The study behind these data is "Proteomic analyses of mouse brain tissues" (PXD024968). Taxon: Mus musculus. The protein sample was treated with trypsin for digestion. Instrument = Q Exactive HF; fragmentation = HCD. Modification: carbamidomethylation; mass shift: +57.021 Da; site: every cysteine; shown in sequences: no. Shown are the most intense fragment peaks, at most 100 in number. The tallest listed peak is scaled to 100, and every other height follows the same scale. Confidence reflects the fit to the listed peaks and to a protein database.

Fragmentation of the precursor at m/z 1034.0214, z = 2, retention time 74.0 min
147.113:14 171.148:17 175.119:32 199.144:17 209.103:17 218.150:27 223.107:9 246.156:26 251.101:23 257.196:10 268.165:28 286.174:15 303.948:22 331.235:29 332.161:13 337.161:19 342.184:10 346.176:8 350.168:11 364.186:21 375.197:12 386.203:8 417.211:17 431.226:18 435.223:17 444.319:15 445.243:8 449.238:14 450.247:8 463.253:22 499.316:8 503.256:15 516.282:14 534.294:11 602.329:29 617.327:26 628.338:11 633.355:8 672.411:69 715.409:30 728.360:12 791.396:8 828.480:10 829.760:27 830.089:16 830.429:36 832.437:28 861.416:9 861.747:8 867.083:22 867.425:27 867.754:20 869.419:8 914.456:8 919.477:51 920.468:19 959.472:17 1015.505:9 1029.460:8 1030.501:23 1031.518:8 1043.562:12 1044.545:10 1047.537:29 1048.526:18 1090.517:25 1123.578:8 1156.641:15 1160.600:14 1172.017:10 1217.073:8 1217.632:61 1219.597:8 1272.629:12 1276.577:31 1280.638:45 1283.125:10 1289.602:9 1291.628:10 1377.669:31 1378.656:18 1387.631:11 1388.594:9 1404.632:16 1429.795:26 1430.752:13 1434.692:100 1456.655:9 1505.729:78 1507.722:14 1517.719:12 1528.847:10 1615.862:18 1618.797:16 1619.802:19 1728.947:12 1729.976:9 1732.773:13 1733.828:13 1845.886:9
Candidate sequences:
* VVSYLAGCGLQSCPMLLAK - 99%
Modifications: only the fixed ones
Calculated mass: 2066.0363 Da
Cleavages seen: 16 of 18
From protein: Ryanodine receptor 1 (Ryr1, E9PZQ0)
Assignments:
147.113  y1
218.150  y2
331.235  y3
444.319  y4
672.411  y6
832.437  y7
919.477  y8
1047.537  y9
1160.600  y10
1217.632  y11
1377.669  y12
1434.692  y13
1505.729  y14
1618.797  y15
199.144  b2
286.174  b3
449.238  b4
633.355  b6
1030.501  y9-17
268.165  b3-18
431.226  b4-18
171.148  a2
332.161  internal VSY-18
342.184  internal PML
346.176  internal SYL-18
350.168  internal VSY
364.186  internal SYL
386.203  internal GLQS
435.223  internal SYLA
463.253  internal VSYL
1619.802  y15 isotope